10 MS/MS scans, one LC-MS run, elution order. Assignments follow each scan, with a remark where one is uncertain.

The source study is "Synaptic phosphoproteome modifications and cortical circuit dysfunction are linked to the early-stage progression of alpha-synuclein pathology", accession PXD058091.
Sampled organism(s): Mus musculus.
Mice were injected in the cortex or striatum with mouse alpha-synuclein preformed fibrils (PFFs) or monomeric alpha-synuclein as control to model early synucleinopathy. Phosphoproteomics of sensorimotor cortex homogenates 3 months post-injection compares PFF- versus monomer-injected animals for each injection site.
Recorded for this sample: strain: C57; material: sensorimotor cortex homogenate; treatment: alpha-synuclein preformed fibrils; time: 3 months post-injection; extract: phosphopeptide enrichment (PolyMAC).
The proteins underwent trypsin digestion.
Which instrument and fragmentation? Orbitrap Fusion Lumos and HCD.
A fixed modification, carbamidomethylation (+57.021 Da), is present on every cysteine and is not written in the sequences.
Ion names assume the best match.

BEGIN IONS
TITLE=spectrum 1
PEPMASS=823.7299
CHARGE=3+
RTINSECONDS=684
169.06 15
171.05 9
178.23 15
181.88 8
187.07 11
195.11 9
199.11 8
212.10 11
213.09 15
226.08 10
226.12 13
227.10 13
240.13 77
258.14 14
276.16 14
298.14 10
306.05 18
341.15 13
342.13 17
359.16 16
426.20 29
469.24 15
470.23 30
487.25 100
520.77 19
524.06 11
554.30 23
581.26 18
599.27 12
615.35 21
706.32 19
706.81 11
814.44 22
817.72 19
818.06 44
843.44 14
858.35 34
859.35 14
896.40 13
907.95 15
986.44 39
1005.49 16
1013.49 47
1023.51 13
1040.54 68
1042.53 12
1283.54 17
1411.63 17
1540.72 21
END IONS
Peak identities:
| m/z | ion |
|---|---|
| 276.16 | y2 +EK |
| 487.25 | y4 +PN |
| 615.35 | y5 +K |
| 814.44 | y7 +AQ |
| 1040.54 | y9 +PE |
| 520.77 | y9(2+) |
| 1013.49 | y18(2+) |
| 187.07 | b2 +EG |
| 258.14 | y2-H2O |
| 469.24 | y4-H2O |
| 470.23 | y4-NH3 |
| 1023.51 | y9-NH3 |
| 169.06 | b2-H2O |
| 426.20 | b4-H2O |
| 896.40 | b8-NH3 |
| 1283.54 | b12-H2O |
| 1411.63 | b13-H2O |
| 706.32 | b13-H2O(2+) |
| 706.81 | b13-NH3(2+) |
| 817.72 | precursor-H2O(3+) |
| 818.06 | precursor-NH3(3+) |
| 199.11 | int. PE-CO |
| 212.10 | int. PN |
| 213.09 | int. PD |
| 227.10 | int. PE |
| 341.15 | int. PNE |
| 342.13 | int. PDE |
| 554.30 | int. PEAQK |
| 599.27 | int. PDEKE |
Candidate sequences: {"EGEKPDEKESGDKPEAQKPNEK": "90%"}
From protein: Hypoxia up-regulated protein 1 (Hyou1, Q9JKR6)
Protein positions: 648-669
Taxon: Mus musculus
Observed mass: 2468.168 Da
Residues the ladder does not order: E1-G2, E3-K4, P5-K13, P14-E15, A16-Q17, P19-N20, E21-K22

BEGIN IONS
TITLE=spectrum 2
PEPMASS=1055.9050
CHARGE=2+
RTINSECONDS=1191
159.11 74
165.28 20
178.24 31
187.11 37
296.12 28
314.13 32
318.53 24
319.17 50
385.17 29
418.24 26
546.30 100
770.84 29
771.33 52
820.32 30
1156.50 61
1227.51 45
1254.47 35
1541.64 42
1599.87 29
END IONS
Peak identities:
| m/z | ion |
|---|---|
| 319.17 | y3 +GSR |
| 418.24 | y4 +V |
| 546.30 | y6 +GA |
| 187.11 | b2 +SV |
| 1254.47 | y13-H3PO4 |
| 159.11 | a2 |
| 314.13 | int. PSE |
| 385.17 | int. PSEA |
Candidate sequences: {"SVSTPSEAGS(ph)QDS(ph)GDGAVGSR": "85%"}
From protein: Cytoplasmic dynein 1 intermediate chain 2 (Dync1i2, O88487)
Protein positions: 86-106
Taxon: Mus musculus
Observed mass: 2109.795 Da
Residues the ladder does not order: S1-V2, S3-D15, G16-A17, G19-R21

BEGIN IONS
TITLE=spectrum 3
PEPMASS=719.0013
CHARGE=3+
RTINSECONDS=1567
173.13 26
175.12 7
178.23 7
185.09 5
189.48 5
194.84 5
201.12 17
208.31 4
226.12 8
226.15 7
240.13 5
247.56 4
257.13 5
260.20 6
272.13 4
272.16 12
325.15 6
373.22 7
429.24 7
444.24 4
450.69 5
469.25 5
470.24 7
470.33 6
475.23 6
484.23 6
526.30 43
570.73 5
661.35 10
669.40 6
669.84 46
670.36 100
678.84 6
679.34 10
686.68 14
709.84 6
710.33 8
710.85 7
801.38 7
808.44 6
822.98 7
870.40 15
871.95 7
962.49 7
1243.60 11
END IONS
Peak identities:
| m/z | ion |
|---|---|
| 429.24 | y4 |
| 526.30 | y5 +P |
| 808.44 | y8 +GPQ |
| 962.49 | y10 +PG |
| 201.12 | b2 +SL |
| 272.16 | b3 +A |
| 1243.60 | y13-H3PO4 |
| 469.25 | b6-H2O |
| 173.13 | a2 |
| 257.13 | int. GAQ |
Candidate sequences: {"SLAASGAQQPDS(ph)PGGPQPPGQK": "85%"}
From protein: Intracellular hyaluronan-binding protein 4 (Habp4, Q9JKS5)
Protein positions: 97-118
Taxon: Mus musculus
Observed mass: 2153.982 Da
Residues the ladder does not order: S1-L2, A4-S12, P13-G14, G15-Q17, P19-K22

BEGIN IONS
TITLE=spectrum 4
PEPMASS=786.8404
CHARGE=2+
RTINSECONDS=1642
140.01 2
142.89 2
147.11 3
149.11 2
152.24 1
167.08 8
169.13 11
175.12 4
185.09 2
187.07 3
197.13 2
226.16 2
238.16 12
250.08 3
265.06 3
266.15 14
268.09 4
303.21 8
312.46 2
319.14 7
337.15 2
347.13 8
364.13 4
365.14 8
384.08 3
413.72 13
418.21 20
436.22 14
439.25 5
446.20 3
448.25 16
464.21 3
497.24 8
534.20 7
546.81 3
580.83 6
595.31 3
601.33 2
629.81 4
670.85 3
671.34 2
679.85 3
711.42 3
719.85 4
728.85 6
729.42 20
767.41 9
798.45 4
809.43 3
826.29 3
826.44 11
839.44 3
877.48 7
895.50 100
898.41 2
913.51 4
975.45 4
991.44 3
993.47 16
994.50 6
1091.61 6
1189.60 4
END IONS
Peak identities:
| m/z | ion |
|---|---|
| 147.11 | y1 +K |
| 303.21 | y2 +R |
| 729.42 | y6 |
| 993.47 | y8 +PS(ph) |
| 497.24 | y8(2+) |
| 1189.60 | y10 +PV |
| 595.31 | y10(2+) |
| 384.08 | b3 +ESS(ph) |
| 711.42 | y6-H2O |
| 798.45 | y7-H3PO4 |
| 895.50 | y8-H3PO4 |
| 448.25 | y8-H3PO4(2+) |
| 1091.61 | y10-H3PO4 |
| 629.81 | y11-H3PO4(2+) |
| 169.13 | int. PV-CO |
| 197.13 | int. PV |
| 265.06 | int. S(ph)P |
| 364.13 | int. S(ph)PV |
Candidate sequences: {"ESS(ph)PVPS(ph)PTLDRK": "95%"}
From protein: Spectrin beta chain, non-erythrocytic 1 (Sptbn1, Q62261)
Protein positions: 2162-2174
Taxon: Mus musculus
Observed mass: 1571.666 Da
Residues the ladder does not order: E1-S3, P4-V5, P6-S7, P8-D11

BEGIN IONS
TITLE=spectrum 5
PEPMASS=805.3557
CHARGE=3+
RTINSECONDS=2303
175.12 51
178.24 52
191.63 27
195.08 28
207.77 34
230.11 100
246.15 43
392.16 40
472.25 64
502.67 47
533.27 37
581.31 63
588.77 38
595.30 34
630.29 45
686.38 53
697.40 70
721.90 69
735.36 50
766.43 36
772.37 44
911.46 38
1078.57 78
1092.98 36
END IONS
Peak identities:
| m/z | ion |
|---|---|
| 175.12 | y1 +R |
| 246.15 | y2 +A |
| 472.25 | y4 +PE |
| 697.40 | y6 +PK |
| 588.77 | y10(2+) |
| 1092.98 | y19(2+) |
| 230.11 | b2 +TQ |
| 766.43 | y7-H3PO4 |
| 1078.57 | y10-H3PO4 |
| 630.29 | y11-H3PO4(2+) |
| 735.36 | y13-H3PO4(2+) |
Candidate sequences: {"TQESCGIAPLT(ph)PSQS(ph)PKPEAR": "85%"}
From protein: Heat shock 70 kDa protein 12B (Hspa12b, Q9CZJ2)
Protein positions: 32-52
Taxon: Mus musculus
Observed mass: 2413.045 Da
Residues the ladder does not order: T1-Q2, E3-T11, P12-S15, P16-K17, P18-E19

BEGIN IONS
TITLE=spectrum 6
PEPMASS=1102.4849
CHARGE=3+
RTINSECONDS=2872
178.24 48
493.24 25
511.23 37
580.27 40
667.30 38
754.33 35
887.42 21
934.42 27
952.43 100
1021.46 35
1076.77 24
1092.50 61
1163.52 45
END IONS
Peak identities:
| m/z | ion |
|---|---|
| 493.24 | y5 |
| 580.27 | y6 +S |
| 667.30 | y7 +S |
| 754.33 | y8 +S |
| 952.43 | y10 +PT |
| 887.42 | b10 |
| 934.42 | y10-H2O |
| 1021.46 | y11-H3PO4 |
| 1092.50 | y12-H3PO4 |
| 1163.52 | y13-H3PO4 |
Candidate sequences: {"YGVGEAGPGVETGEAGLGGGSGGGAAAS(ph)PTSSSGSSSR": "60%"}
Observed mass: 3304.433 Da

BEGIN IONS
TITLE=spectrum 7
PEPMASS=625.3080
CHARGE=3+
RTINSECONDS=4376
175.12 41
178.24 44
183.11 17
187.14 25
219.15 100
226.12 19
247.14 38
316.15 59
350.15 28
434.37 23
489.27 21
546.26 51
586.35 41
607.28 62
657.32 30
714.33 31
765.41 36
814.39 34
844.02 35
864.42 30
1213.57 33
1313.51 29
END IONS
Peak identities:
| m/z | ion |
|---|---|
| 586.35 | y6 |
| 864.42 | y8 +PT(ph) |
| 1213.57 | y11 +PDH |
| 607.28 | y11(2+) |
| 714.33 | y13(2+) +DV |
| 814.39 | y15(2+) +SL |
| 247.14 | b2 +VF |
| 765.41 | y15-H3PO4(2+) |
| 219.15 | a2 |
| 316.15 | int. SLD |
| 350.15 | int. PDH |
Candidate sequences: {"VFSLDVPDHPT(ph)PTGLAK": "90%"}
From protein: Protein phosphatase 1 regulatory subunit 29 (Elfn2, Q68FM6)
Protein positions: 645-661
Taxon: Mus musculus
Observed mass: 1872.902 Da
Residues the ladder does not order: V1-F2, S3-L4, D5-V6, P7-H9, P10-T11, P12-K17

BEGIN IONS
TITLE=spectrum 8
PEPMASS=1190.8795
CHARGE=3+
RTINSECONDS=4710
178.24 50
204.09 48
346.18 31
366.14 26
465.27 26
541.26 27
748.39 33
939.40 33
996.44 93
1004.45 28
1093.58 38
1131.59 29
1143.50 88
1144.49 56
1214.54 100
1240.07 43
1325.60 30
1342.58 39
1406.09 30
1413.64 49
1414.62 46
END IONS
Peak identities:
| m/z | ion |
|---|---|
| 939.40 | y10 |
| 996.44 | y11 +G |
| 1143.50 | y12 +F |
| 1214.54 | y13 +A |
| 1342.58 | y14 +Q |
| 1413.64 | y15 +A |
| 1325.60 | y14-NH3 |
Candidate sequences: {"SLAPESVQTT(ph)PPAPSAQQTWAQAFGGSQGSSSSSR": "20%", "S(ph)LAPESVQTTPPAPSAQQTWAQAFGGSQGSSSSSR": "15%", "SLAPES(ph)VQTTPPAPSAQQTWAQAFGGSQGSSSSSR": "10%", "SLAPESVQT(ph)TPPAPSAQQTWAQAFGGSQGSSSSSR": "5%"}
Observed mass: 3569.617 Da

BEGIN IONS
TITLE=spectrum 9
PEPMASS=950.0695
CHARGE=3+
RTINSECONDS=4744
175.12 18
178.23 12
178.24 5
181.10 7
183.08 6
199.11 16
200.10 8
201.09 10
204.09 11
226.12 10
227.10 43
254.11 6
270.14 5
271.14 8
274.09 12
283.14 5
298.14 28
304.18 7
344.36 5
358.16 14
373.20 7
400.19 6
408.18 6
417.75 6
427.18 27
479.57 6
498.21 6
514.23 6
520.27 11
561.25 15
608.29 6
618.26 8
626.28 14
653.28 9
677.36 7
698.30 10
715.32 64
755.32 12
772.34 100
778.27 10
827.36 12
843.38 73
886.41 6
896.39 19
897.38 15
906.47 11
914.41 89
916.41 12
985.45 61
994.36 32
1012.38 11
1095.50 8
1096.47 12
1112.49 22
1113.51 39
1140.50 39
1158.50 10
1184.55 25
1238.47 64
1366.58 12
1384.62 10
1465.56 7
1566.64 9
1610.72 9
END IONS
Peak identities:
| m/z | ion |
|---|---|
| 175.12 | y1 +R |
| 561.25 | y4 +PCE |
| 618.26 | y5 +G |
| 715.32 | y6 +P |
| 358.16 | y6(2+) |
| 772.34 | y7 +G |
| 843.38 | y8 +A |
| 914.41 | y9 +A |
| 985.45 | y10 +A |
| 1113.51 | y11 +Q |
| 1184.55 | y12 +A |
| 1384.62 | y14 +AE |
| 1610.72 | y16 +PE |
| 304.18 | b2 +RF |
| 778.27 | b5 +S(ph)FC |
| 1012.38 | b7 +FS |
| 1238.47 | b9 +PE |
| 755.32 | y7-NH3 |
| 1095.50 | y11-H2O |
| 373.20 | b3-H3PO4 |
| 520.27 | b4-H3PO4 |
| 827.36 | b6-H3PO4 |
| 994.36 | b7-H2O |
| 1140.50 | b9-H3PO4 |
| 1366.58 | b11-H3PO4 |
| 183.08 | int. EA-H2O |
| 199.11 | int. PE-CO |
| 200.10 | int. AQ |
| 201.09 | int. EA |
| 226.12 | int. AGP |
| 227.10 | int. PE |
| 271.14 | int. AQA |
| 298.14 | int. PEA |
| 427.18 | int. EPEA |
| 626.28 | int. PEAEAQ |
| 653.28 | int. PEPEAE |
Candidate sequences: {"RFS(ph)FCFSPEPEAEAQAAAGPGPCER": "95%"}
From protein: Sequestosome-1 (Sqstm1, Q64337)
Protein positions: 22-46
Taxon: Mus musculus
Observed mass: 2847.187 Da
Residues the ladder does not order: R1-F2, S3-C5, F6-S7, P8-E9, P10-E11, A12-E13, P22-E24

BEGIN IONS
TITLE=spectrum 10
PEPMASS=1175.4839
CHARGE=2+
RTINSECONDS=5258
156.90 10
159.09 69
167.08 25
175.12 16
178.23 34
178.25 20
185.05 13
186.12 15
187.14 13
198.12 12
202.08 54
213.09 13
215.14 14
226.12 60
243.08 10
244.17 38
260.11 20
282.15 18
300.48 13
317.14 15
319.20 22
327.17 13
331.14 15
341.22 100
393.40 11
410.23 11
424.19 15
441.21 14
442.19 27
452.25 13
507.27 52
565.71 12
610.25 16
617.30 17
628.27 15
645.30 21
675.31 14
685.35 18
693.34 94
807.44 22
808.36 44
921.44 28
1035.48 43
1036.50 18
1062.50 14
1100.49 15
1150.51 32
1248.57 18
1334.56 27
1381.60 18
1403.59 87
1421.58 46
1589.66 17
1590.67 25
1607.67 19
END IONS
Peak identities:
| m/z | ion |
|---|---|
| 175.12 | y1 +R |
| 507.27 | y5 |
| 693.34 | y7 +GE |
| 808.36 | y8 +D |
| 921.44 | y9 +L |
| 1035.48 | y10 +N |
| 1150.51 | y11 +D |
| 202.08 | b2 +SN |
| 645.30 | b6 |
| 675.31 | y7-H2O |
| 1334.56 | y13-H3PO4 |
| 1421.58 | y14-H3PO4 |
| 1607.67 | y15-H3PO4 |
| 185.05 | b2-NH3 |
| 441.21 | b5-H2O |
| 442.19 | b5-NH3 |
| 628.27 | b6-NH3 |
| 617.30 | a6 |
| 159.09 | Imm-W |
Candidate sequences: {"SNISGWWSS(ph)DDNLDGEGGAFR": "85%", "SNISGWWS(ph)SDDNLDGEGGAFR": "5%"}
From protein: Disks large-associated protein 4 (Dlgap4, B1AZP2)
Protein positions: 199-219
Taxon: Mus musculus
Observed mass: 2348.953 Da
Residues the ladder does not order: S1-N2, I3-W6, W7-D10, G15-E16, G17-F20